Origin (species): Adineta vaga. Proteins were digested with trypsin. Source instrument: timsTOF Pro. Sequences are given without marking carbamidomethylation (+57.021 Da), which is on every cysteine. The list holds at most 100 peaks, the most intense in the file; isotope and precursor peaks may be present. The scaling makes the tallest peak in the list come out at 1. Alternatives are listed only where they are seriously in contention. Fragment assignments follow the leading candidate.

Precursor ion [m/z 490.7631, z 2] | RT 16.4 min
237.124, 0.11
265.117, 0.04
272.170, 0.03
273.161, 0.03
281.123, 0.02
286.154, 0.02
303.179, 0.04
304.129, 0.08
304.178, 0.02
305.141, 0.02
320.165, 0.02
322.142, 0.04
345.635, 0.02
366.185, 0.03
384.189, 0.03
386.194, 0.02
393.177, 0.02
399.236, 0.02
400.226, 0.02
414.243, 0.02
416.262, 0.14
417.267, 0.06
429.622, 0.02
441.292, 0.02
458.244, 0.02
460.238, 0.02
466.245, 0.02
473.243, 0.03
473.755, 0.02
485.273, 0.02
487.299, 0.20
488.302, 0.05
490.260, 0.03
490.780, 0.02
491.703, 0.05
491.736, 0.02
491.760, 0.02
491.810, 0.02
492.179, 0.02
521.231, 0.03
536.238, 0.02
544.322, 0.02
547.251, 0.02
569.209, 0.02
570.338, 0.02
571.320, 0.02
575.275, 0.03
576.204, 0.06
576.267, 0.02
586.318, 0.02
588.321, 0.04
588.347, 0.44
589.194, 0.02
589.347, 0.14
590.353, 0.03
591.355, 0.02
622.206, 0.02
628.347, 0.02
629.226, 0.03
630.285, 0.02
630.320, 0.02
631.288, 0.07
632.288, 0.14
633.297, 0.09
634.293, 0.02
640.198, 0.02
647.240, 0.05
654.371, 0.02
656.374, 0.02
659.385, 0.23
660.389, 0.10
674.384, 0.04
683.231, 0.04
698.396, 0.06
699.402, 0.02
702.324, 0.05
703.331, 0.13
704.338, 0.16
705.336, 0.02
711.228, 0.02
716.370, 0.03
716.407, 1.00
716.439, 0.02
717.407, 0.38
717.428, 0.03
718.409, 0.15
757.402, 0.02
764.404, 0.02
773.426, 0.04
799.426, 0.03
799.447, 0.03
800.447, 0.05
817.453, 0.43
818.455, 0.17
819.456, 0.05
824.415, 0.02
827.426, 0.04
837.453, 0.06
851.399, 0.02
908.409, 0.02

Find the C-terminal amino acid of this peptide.
Arginine (R)

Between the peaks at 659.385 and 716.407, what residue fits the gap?
A gap of 57.022 fits glycine (G), residue mass 57.021.

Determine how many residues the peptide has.
The peptide has 10 residues.

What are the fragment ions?
303.179 y3 +AGR, 416.262 y4 +I, 487.299 y5 +A, 588.347 y6 +T, 659.385 y7 +A, 716.407 y8 +G, 817.453 y9 +T, 265.117 b2 +YT, 322.142 b3 +G, 393.177 b4 +A, 286.154 y3-NH3, 399.236 y4-NH3, 570.338 y6-H2O, 571.320 y6-NH3, 698.396 y8-H2O, 799.447 y9-H2O, 400.226 y9-H2O(2+), 304.129 b3-H2O, 547.251 b6-H2O, 237.124 a2, 417.267 y4 iso1, 488.302 y5 iso1, 589.347 y6 iso1, 590.353 y6 iso2, 591.355 y6 iso3, 660.389 y7 iso1, 699.402 y8-H2O iso1, 717.407 y8 iso1, 718.409 y8 iso2, 818.455 y9 iso1, 819.456 y9 iso2

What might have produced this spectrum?
1. YTGATAIAGR (prob. 0.99)